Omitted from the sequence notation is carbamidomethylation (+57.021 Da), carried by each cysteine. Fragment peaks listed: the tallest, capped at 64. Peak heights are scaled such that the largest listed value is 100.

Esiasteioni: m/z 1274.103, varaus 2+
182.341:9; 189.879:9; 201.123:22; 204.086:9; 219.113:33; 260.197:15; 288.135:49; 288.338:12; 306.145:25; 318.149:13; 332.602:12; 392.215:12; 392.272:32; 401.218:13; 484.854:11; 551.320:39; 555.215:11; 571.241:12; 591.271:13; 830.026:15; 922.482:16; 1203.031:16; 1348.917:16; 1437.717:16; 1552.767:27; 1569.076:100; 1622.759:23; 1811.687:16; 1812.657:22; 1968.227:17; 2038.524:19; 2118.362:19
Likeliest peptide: AFSLYDLDANGTIEDEELSGFLK (high)
Chemical formula: C114H171N25O41
Monoisotopic mass: 2546.2064 Da
Intensity explained: 31%
Cleavages seen: 6 of 22
Measured neutral mass: 2546.191 Da
Order taken from the database: A1-F2, L4-N10, G11-D15, E16-L18, S19-F21, L22-K23
Peak labels:
b2 219.113
y2 260.197
b3-18 288.135
b3 306.145
b4-18 401.218
y5 551.320
y8 922.482
y13 1437.717

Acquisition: Sample origin: Schistosoma mansoni. Conditions of this sample: material: esophageal fragment; time: adult, 45 days after mouse infection. Enzymatic digestion was performed using trypsin.